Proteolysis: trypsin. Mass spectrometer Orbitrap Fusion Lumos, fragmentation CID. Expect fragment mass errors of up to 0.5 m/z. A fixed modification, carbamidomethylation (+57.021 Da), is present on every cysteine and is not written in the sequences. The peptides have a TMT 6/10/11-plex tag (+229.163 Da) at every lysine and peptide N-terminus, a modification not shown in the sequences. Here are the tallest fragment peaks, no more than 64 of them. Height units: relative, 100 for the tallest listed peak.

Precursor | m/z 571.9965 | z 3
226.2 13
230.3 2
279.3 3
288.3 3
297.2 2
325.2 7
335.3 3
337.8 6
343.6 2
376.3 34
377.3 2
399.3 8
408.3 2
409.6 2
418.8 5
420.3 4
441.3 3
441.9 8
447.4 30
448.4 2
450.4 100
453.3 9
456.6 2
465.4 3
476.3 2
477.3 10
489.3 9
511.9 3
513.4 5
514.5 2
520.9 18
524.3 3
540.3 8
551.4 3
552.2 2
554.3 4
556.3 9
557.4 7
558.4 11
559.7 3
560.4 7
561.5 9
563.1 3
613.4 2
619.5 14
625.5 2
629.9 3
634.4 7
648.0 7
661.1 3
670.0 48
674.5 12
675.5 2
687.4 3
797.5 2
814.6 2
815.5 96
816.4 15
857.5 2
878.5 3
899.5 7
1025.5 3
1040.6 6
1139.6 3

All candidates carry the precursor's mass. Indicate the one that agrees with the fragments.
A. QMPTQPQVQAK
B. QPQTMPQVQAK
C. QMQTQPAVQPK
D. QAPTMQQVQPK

Select A (QMPTQPQVQAK). Series b and y, matched ions: 14 for A, 11 for B, 3 for C and 1 for D.

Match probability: 99%
Labelled peaks: 288.3 = y3++; 337.8 = y4++; 376.3 = y1; 377.3 = y1 isotope; 399.3 = b5-H2O++; 408.3 = b5++; 447.4 = y2; 448.4 = y2 isotope; 450.4 = y6++; 489.3 = b2; 520.9 = b7++; 556.3 = y8-NH3++ or y8-H2O++; 558.4 = a3 or y3-NH3; 561.5 = b8-H2O++; 613.4 = y9++; 634.4 = b9++; 670.0 = b10++; 674.5 = y4; 675.5 = y4 isotope; 687.4 = b4; 797.5 = b5-H2O; 815.5 = b5; 816.4 = b5 isotope; 899.5 = y6; 1040.6 = b7; 1139.6 = b8